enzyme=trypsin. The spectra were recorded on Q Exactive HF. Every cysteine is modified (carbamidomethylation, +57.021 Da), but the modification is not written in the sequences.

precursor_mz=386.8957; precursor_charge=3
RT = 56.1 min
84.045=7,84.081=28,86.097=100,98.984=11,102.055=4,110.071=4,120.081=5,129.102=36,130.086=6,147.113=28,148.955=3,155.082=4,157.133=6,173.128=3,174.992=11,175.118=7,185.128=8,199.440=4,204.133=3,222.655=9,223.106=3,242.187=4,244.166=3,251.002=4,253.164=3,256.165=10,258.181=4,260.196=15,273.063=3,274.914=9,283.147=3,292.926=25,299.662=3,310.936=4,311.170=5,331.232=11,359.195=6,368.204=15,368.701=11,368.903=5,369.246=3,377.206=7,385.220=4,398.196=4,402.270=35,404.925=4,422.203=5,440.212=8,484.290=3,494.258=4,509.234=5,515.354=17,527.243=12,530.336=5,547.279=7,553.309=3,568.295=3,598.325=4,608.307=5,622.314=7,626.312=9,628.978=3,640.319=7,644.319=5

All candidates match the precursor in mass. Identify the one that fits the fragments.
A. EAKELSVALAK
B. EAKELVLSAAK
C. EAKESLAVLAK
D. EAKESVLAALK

(D)
Matching b and y ions: 3 for A, 1 for B, 2 for C and 7 for D.

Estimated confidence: very strong, 99%
Interpreted peaks: E-H2O immonium (84.045); K-NH3 immonium (84.081); L/I immonium (86.097); a1 (102.055); y1-H2O (129.102); y1-NH3 (130.086); y1 (147.113); LA-CO internal (157.133); LA internal (185.128); y2-H2O (242.187); LAA internal (256.165); y5^2 (258.181); y2 (260.196); b3-H2O (311.170); y3 (331.232); LAAL internal (369.246); y4 (402.270); b4-H2O (440.212); y5 (515.354); b5-H2O (527.243); b6-H2O (626.312); b6 (644.319)